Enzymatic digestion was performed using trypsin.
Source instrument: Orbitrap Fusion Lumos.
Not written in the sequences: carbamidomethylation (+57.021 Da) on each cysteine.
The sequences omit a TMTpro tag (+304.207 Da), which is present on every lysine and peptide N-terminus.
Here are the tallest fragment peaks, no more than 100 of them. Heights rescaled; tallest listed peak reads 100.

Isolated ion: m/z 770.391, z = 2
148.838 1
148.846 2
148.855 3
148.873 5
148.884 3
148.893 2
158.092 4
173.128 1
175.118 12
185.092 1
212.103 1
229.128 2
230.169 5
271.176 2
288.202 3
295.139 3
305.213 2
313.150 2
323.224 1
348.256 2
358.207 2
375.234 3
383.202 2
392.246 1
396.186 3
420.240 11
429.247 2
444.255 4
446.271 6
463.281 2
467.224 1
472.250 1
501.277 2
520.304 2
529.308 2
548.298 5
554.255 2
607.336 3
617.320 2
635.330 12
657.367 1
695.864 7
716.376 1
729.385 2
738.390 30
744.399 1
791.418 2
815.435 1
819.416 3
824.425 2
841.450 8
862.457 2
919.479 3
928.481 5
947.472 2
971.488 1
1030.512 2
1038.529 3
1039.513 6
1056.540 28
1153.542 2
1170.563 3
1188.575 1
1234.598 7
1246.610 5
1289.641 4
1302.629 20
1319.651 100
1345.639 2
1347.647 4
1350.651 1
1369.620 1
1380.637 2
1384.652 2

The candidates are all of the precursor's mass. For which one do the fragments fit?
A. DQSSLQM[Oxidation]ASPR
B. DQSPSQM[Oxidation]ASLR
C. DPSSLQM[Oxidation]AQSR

B
Matches among the b and y ions: 4 for A, 9 for B and 2 for C.

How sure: secure, 99%
Peak identities: parent-CH4SO++ at 738.390, y10-CH4SO at 1056.540, b3 at 635.330, y1 at 175.118, b1 at 420.240, y8-CH4SO at 841.450, y4 at 446.271, y9-CH4SO at 928.481, b2 at 548.298, b10-H2O at 1347.647, y1-NH3 at 158.092, a3 at 607.336, y2 at 288.202, b5 at 819.416, y3 at 375.234, int(QSP-H2O) at 295.139, y7-NH3++ at 396.186, a6 at 919.479, int(QSP) at 313.150, b6 at 947.472, whole tag at 305.213, a2 at 520.304, b3-H2O at 617.320, y2-NH3 at 271.176, b7-CH4SO at 1030.512, y3-NH3 at 358.207, y5-CH4SO at 529.308, y4-NH3 at 429.247, a5 at 791.418, b9-CH4SO at 1188.575, y7-CH4SO at 744.399, y6-CH4SO at 657.367, a1 at 392.246